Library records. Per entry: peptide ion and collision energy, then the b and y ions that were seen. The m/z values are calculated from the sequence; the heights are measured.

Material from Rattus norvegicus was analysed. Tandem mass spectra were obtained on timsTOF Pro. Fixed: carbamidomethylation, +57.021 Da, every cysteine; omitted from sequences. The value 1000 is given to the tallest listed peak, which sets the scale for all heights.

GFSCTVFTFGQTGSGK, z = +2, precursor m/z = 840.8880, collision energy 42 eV
```text
	449.235   703 [y5]
	452.160   685 [b4]
	553.208   541 [b5]
	577.294   1000 [y6]
	634.315   432 [y7]
	781.384   162 [y8]
	882.432   126 [y9]
	1029.500   712 [y10]
	1128.568   99 [y11]
	1229.616   459 [y12]
```

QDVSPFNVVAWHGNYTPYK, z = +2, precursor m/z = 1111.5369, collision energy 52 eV
```text
	244.093   449 [b2]
	343.161   384 [b3]
	407.229   1000 [y3]
	430.193   435 [b4]
	508.277   312 [y4]
	527.246   435 [b5]
	671.340   145 [y5]
	785.383   442 [y6]
	788.357   217 [b7]
	842.404   225 [y7]
	887.426   464 [b8]
	979.463   406 [y8]
	986.494   442 [b9]
	1057.531   232 [b10]
	1165.542   797 [y9]
	1236.580   725 [y10]
	1335.648   406 [y11]
	1380.670   232 [b12]
	1437.691   217 [b13]
	1548.759   362 [y13]
```

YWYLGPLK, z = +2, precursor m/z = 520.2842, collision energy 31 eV
```text
	350.150   71 [b2]
	357.250   357 [y3]
	414.271   607 [y4]
	513.213   393 [b3]
	527.355   700 [y5]
	626.297   479 [b4]
	690.419   1000 [y6]
	876.498   486 [y7]
```

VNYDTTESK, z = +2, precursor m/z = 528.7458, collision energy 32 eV
```text
	234.145   363 [y2]
	363.187   246 [y3]
	377.182   451 [b3]
	464.235   470 [y4]
	565.283   823 [y5]
	680.310   535 [y6]
	694.304   163 [b6]
	843.373   1000 [y7]
	910.379   223 [b8]
	957.416   623 [y8]
```

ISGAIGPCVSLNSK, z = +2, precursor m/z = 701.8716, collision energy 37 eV
```text
	258.145   581 [b3]
	329.182   473 [b4]
	348.188   659 [y3]
	442.266   389 [b5]
	461.272   425 [y4]
	499.287   557 [b6]
	548.304   401 [y5]
	647.372   270 [y6]
	756.371   240 [b8]
	904.456   1000 [y8]
	961.477   898 [y9]
	1055.555   126 [b11]
	1074.561   138 [y10]
	1145.598   108 [y11]
	1169.598   132 [b12]
	1202.620   323 [y12]
	1256.630   234 [b13]
	1289.652   383 [y13]
```

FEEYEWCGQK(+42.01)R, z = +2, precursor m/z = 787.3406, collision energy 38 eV
```text
	277.118   469 [b2]
	345.224   335 [y2]
	406.161   593 [b3]
	473.283   232 [y3]
	530.305   634 [y4]
	569.224   371 [b4]
	690.335   366 [y5]
	698.267   567 [b5]
	876.414   1000 [y6]
	884.346   371 [b6]
	1005.457   304 [y7]
	1044.377   253 [b7]
	1168.520   469 [y8]
	1229.457   232 [b9]
	1297.563   227 [y9]
```

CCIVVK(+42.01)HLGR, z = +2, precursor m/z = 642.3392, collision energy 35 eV
```text
	232.140   232 [y2]
	321.069   798 [b2]
	345.224   456 [y3]
	434.153   312 [b3]
	482.283   259 [y4]
	533.221   562 [b4]
	632.289   268 [b5]
	652.389   1000 [y5]
	751.457   649 [y6]
	802.395   162 [b6]
	850.526   526 [y7]
	939.454   307 [b7]
	963.610   447 [y8]
	1109.559   101 [b9]
	1123.641   145 [y9]
```

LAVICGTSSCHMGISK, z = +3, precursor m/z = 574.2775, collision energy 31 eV
```text
	234.145   951 [y2]
	284.197   790 [b3]
	404.250   888 [y4]
	535.291   420 [y5]
	554.250   1000 [y10++]
	582.760   594 [y11++]
	614.333   399 [b6]
	662.776   748 [y12++]
	672.350   301 [y6]
	719.318   615 [y13++]
	768.852   720 [y14++]
	804.371   629 [y15++]
	832.380   189 [y7]
	919.412   329 [y8]
	1006.444   329 [y9]
	1164.514   545 [y11]
	1324.544   273 [y12]
```

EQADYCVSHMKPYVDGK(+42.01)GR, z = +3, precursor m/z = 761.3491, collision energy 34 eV
```text
	258.108   487 [b2]
	444.173   603 [b4]
	459.267   353 [y4]
	467.243   532 [y8++]
	531.291   513 [y9++]
	545.717   494 [b9++]
	574.294   417 [y5]
	607.236   128 [b5]
	665.340   532 [y11++]
	673.363   192 [y6]
	675.284   417 [b11++]
	708.856   474 [y12++]
	758.390   474 [y13++]
	767.266   269 [b6]
	836.426   147 [y7]
	838.406   442 [y14++]
	854.877   147 [b14++]
	919.937   526 [y15++]
	933.479   397 [y8]
	977.451   442 [y16++]
	1012.969   532 [y17++]
	1061.574   115 [y9]
	1076.999   269 [y18++]
	1192.614   423 [y10]
	1221.466   365 [b10]
	1329.673   1000 [y11]
```

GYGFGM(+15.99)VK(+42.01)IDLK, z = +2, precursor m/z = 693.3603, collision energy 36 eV
```text
	221.092   335 [b2]
	260.197   220 [y2]
	278.114   216 [b3]
	375.224   302 [y3]
	425.182   269 [b4]
	488.308   208 [y4]
	629.239   220 [b6]
	658.413   567 [y5]
	728.307   343 [b7]
	757.482   612 [y6]
	898.413   155 [b8]
	904.517   204 [y7]
	961.539   1000 [y8]
	1011.497   286 [b9]
	1108.607   151 [y9]
	1126.524   253 [b10]
	1165.629   118 [y10]
```

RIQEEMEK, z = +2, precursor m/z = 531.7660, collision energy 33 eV
```text
	270.192   166 [b2]
	276.155   50 [y2]
	398.251   59 [b3]
	407.196   56 [y3]
	527.294   310 [b4]
	536.238   200 [y4]
	656.336   1000 [b5]
	665.281   48 [y5]
	787.377   673 [b6]
	793.340   98 [y6]
	906.424   104 [y7]
	916.419   529 [b7]
```